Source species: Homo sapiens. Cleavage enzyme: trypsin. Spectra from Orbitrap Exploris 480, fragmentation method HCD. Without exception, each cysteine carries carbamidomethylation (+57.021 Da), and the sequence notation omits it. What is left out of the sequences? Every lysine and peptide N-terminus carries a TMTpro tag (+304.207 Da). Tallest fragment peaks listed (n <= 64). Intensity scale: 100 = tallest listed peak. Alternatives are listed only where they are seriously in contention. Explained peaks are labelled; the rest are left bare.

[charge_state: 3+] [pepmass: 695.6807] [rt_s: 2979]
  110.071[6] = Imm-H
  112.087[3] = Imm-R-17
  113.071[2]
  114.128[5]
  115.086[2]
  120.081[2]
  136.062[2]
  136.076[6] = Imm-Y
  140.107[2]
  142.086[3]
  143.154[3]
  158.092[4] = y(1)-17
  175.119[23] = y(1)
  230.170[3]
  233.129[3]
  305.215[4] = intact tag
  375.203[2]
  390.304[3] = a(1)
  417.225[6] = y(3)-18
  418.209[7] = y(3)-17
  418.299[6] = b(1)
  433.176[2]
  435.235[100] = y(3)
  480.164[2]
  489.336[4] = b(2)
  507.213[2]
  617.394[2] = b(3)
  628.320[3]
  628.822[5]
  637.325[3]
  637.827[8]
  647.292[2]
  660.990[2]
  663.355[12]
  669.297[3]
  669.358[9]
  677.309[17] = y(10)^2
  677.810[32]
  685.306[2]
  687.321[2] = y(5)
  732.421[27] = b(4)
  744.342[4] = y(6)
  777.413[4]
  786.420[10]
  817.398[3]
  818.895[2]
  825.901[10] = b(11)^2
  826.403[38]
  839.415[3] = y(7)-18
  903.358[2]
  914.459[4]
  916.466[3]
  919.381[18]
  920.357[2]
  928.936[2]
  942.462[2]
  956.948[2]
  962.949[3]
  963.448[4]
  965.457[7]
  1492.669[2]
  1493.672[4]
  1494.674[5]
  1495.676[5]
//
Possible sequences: {"LAQDPY(ph)RLGHDPYR": 0.99}
Modified residues: phosphorylation on Y6
Chemical formula: C84[13C]7H139N24[15N]2O28P
Theoretical neutral mass: 2084.0165 Da
Mass error: +1.8 ppm
Backbone bonds with an ion: 8 of 13
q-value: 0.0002
Source protein: Protein SON (SON, P18583)
Measured neutral mass: 2084.020 Da